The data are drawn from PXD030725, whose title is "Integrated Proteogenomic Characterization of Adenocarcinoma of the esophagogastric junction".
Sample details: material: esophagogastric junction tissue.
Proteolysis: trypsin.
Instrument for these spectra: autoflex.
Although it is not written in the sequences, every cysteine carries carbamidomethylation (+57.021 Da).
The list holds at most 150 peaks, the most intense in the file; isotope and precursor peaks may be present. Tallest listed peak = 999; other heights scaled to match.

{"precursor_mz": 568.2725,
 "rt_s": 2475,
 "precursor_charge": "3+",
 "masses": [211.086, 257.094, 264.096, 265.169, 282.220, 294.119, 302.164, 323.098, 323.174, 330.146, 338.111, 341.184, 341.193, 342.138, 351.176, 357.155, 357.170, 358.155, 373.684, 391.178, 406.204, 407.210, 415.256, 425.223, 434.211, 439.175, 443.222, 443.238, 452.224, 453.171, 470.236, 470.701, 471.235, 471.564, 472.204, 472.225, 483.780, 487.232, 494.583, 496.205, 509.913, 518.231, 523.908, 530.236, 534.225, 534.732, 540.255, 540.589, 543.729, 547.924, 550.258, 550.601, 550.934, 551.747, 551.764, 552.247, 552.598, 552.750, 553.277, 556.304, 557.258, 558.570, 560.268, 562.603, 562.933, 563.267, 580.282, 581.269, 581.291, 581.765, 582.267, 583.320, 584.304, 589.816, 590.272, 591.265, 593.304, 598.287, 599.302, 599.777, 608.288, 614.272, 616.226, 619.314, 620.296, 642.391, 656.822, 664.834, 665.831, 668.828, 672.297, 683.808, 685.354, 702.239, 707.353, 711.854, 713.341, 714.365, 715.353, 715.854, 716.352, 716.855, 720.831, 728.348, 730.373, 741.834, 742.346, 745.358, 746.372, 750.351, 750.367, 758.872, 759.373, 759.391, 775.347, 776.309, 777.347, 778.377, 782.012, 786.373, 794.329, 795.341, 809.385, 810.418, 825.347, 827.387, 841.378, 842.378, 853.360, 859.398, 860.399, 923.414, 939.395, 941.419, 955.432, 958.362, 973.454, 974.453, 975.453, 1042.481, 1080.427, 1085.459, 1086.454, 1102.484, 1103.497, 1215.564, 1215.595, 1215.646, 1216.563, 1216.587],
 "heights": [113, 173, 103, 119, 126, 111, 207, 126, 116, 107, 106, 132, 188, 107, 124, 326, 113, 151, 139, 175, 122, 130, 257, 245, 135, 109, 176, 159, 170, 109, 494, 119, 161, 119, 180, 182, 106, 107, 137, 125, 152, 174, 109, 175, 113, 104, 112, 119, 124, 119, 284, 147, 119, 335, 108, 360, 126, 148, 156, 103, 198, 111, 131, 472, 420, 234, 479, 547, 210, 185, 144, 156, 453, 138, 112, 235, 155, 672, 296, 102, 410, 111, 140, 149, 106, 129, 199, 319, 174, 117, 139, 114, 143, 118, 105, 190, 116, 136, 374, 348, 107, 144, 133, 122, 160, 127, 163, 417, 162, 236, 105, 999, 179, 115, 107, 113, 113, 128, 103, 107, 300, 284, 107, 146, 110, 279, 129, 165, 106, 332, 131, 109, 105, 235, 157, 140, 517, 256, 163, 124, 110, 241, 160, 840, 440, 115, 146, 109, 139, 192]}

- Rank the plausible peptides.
  WSTIIENNFQEGHK (prob. 99%)

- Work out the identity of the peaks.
  341.193 y3; 357.155 b3-H2O; 358.155 b3-H2O iso1; 415.256 internal-STII; 452.224 y4-H2O; 470.236 y4; 487.232 y8^2+; 551.747 y9^2+; 552.247 y9^2+ iso1; 552.750 y9^2+ iso2; 562.603 precursor-NH3^3+; 562.933 precursor-NH3^3+ iso1; 563.267 precursor-NH3^3+ iso2; 580.282 y5-H2O; 581.269 y5-NH3; 581.291 y5-H2O iso1; 582.267 y5-NH3 iso1; 583.320 b5-H2O; 598.287 y5; 599.777 y10-NH3^2+; 608.288 y10^2+; 664.834 y11^2+; 715.353 y12^2+; 715.854 y12^2+ iso1; 716.352 y12^2+ iso2; 716.855 y12^2+ iso3; 728.348 y6-NH3; 730.373 b6; 745.358 y6; 750.351 y13-NH3^2+; 758.872 y13^2+; 759.373 y13^2+ iso1; 827.387 b7-NH3; 841.378 y7-H2O; 842.378 y7-NH3; 859.398 y7; 860.399 y7 iso1; 941.419 b8-NH3; 955.432 y8-H2O; 973.454 y8; 974.453 y8 iso1; 975.453 y8 iso2; 1085.459 y9-NH3; 1086.454 y9-NH3 iso1; 1102.484 y9; 1215.564 y10; 1215.595 b10-H2O; 1216.563 b10-NH3

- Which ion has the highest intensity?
  At m/z 758.872: y13^2+, corresponding to the last 13 residues (STIIENNFQEGHK), charge 2+.

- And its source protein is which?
  Interferon-induced GTP-binding protein Mx1 (MX1, P20591), residues 414 to 427.

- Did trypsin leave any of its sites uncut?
  No missed cleavages.